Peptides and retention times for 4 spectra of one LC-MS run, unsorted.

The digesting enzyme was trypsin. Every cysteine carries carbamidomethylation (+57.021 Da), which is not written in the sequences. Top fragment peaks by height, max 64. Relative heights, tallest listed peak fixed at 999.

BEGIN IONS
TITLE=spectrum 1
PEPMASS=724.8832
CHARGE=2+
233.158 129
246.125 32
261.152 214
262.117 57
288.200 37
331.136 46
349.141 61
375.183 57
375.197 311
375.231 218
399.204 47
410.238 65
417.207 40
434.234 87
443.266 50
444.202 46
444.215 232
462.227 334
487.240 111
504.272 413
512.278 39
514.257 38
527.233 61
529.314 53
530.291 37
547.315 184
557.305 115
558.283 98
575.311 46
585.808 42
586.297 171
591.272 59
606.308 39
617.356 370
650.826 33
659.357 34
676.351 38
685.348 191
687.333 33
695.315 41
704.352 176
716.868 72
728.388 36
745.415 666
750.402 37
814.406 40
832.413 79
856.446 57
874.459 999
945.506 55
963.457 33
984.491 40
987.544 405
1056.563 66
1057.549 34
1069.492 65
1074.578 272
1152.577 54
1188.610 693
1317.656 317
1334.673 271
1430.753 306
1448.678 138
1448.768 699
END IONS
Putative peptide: IFNSLEQLESIR
Reliability: 99%
Annotated peaks: 288.200 -> y2 | 375.231 -> y3 | 504.272 -> y4 | 617.356 -> y5 | 745.415 -> y6 | 874.459 -> y7 | 987.544 -> y8 | 1074.578 -> y9 | 1188.610 -> y10 | 261.152 -> b2 | 375.197 -> b3 | 462.227 -> b4 | 575.311 -> b5 | 704.352 -> b6 | 832.413 -> b7 | 945.506 -> b8 | 487.240 -> y4-NH3 | 728.388 -> y6-NH3 | 856.446 -> y7-H2O | 1056.563 -> y9-H2O | 1057.549 -> y9-NH3 | 585.808 -> y10-H2O 2+ | 586.297 -> y10-NH3 2+ | 1317.656 -> y11-H2O | 444.215 -> b4-H2O | 557.305 -> b5-H2O | 558.283 -> b5-NH3 | 687.333 -> b6-NH3 | 814.406 -> b7-H2O | 233.158 -> a2 | 434.234 -> a4 | 547.315 -> a5 | 1448.768 -> parent | 262.117 -> int. FN | 444.202 -> int. NSLE
tR = 62.7 min

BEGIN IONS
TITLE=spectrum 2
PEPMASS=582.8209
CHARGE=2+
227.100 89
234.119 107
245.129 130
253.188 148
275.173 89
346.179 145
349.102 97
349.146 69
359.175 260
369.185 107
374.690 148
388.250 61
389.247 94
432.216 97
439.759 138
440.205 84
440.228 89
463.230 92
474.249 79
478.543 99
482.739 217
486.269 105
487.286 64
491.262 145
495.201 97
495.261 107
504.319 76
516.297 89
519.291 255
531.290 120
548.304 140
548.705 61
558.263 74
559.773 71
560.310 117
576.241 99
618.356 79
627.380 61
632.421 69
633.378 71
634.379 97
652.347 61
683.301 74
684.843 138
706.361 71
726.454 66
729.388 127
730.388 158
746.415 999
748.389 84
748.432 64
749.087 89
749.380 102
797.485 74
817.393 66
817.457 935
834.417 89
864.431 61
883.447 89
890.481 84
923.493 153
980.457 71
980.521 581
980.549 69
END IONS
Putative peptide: ALYANIMLQK
Reliability: 99%
Annotated peaks: 275.173 -> y2 | 388.250 -> y3 | 519.291 -> y4 | 746.415 -> y6 | 817.457 -> y7 | 980.521 -> y8 | 890.481 -> b8 | 729.388 -> y6-NH3 | 349.146 -> int. YAN | 359.175 -> int. NIM
tR = 44.5 min

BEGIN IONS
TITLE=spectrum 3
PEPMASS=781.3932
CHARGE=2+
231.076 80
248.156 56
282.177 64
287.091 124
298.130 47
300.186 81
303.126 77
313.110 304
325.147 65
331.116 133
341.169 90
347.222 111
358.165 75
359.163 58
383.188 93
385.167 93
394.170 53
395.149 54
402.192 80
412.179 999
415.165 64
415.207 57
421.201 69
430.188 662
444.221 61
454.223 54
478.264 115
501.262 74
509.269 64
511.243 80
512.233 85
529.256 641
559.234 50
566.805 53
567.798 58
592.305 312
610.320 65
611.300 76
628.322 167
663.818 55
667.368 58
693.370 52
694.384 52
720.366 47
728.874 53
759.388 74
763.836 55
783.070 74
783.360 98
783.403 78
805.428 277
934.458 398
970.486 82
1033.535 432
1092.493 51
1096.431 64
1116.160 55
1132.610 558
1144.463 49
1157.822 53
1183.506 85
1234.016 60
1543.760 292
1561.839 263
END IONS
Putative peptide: DNTVVVENVNMVTK
Reliability: 99%
Annotated peaks: 248.156 -> y2 | 347.222 -> y3 | 478.264 -> y4 | 592.305 -> y5 | 805.428 -> y7 | 934.458 -> y8 | 1033.535 -> y9 | 1132.610 -> y10 | 566.805 -> y10 2+ | 331.116 -> b3 | 430.188 -> b4 | 529.256 -> b5 | 628.322 -> b6 | 970.486 -> b9 | 313.110 -> b3-H2O | 412.179 -> b4-H2O | 511.243 -> b5-H2O | 512.233 -> b5-NH3 | 610.320 -> b6-H2O | 611.300 -> b6-NH3 | 303.126 -> a3 | 402.192 -> a4 | 501.262 -> a5 | 282.177 -> int. TVV-H2O | 300.186 -> int. TVV | 444.221 -> int. VNMV
tR = 41.9 min

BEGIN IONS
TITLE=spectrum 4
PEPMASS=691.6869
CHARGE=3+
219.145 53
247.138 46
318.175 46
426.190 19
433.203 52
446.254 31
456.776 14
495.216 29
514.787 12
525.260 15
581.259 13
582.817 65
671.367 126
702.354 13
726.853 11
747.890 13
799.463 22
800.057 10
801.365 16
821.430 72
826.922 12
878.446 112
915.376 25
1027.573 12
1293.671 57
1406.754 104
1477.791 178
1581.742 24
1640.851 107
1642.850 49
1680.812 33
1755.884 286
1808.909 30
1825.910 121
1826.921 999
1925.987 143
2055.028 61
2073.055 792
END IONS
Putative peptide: FVADYALEHDIKPAGAEVK
Reliability: 99%
Annotated peaks: 446.254 -> y4 | 671.367 -> y7 | 799.463 -> y8 | 456.776 -> y9 2+ | 1027.573 -> y10 | 582.817 -> y11 2+ | 1293.671 -> y12 | 1406.754 -> y13 | 1477.791 -> y14 | 1640.851 -> y15 | 1755.884 -> y16 | 878.446 -> y16 2+ | 1826.921 -> y17 | 1925.987 -> y18 | 318.175 -> b3 | 433.203 -> b4 | 581.259 -> b10 2+ | 1808.909 -> y17-H2O | 1680.812 -> b16-H2O | 219.145 -> a2 | 2073.055 -> parent | 495.216 -> int. LEHD | 525.260 -> int. PAGAEV
tR = 41.5 min